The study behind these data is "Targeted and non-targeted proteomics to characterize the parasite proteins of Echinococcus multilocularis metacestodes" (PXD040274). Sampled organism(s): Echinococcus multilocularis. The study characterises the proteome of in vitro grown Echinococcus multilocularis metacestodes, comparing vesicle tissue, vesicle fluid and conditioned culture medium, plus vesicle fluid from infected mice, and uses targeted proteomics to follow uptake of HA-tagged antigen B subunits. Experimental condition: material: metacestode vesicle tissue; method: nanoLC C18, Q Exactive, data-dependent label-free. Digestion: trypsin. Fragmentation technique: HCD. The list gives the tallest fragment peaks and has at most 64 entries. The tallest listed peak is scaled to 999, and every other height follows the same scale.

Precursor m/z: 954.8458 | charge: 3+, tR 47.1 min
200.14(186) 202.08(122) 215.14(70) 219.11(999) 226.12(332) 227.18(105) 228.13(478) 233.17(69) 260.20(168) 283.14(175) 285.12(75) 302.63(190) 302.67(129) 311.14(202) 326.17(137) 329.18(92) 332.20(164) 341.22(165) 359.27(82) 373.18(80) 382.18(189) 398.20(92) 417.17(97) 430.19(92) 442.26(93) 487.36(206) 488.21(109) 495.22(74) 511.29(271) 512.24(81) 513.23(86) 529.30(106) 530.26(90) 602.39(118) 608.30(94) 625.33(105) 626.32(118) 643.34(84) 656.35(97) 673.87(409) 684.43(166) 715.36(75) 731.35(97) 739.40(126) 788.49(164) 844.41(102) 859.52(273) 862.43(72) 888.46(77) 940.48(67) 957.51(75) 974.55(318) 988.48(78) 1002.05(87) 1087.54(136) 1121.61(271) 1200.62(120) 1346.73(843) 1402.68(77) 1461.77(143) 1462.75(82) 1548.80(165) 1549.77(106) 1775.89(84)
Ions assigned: 260.20 (y2); 359.27 (y3); 487.36 (y4); 602.39 (y5); 788.49 (y7); 859.52 (y8); 1121.61 (y10); 625.33 (y11^2+); 1346.73 (y12); 673.87 (y12^2+); 1461.77 (y13); 1548.80 (y14); 1775.89 (y16); 888.46 (y16^2+); 219.11 (b2); 332.20 (b3); 974.55 (b9); 684.43 (y6-NH3); 1200.62 (y22-NH3^2+); 731.35 (b7-NH3); 844.41 (b8-NH3); 957.51 (b9-NH3); 200.14 (LN-CO internal); 202.08 (NS internal); 215.14 (TL internal); 226.12 (PQ internal); 227.18 (LL internal); 228.13 (LN internal); 329.18 (NTL internal); 341.22 (LLN internal); 373.18 (PQF internal); 417.17 (NSNT internal); 430.19 (NLSD internal); 442.26 (NTLL internal); 488.21 (DPQF internal)
Putative peptide: AFLNSNTLLLNLSDPQFDASVDKVIK (prob. 0.99)
Theoretical neutral mass: 2861.5175 Da; Error: -0.7 ppm; Matched intensity: 69%; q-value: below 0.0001; Taxon: Echinococcus multilocularis; Order not fixed by the main ion series: A1-F2, N4-L9, N11-L12, F17-D18, S20-V21, I25-K26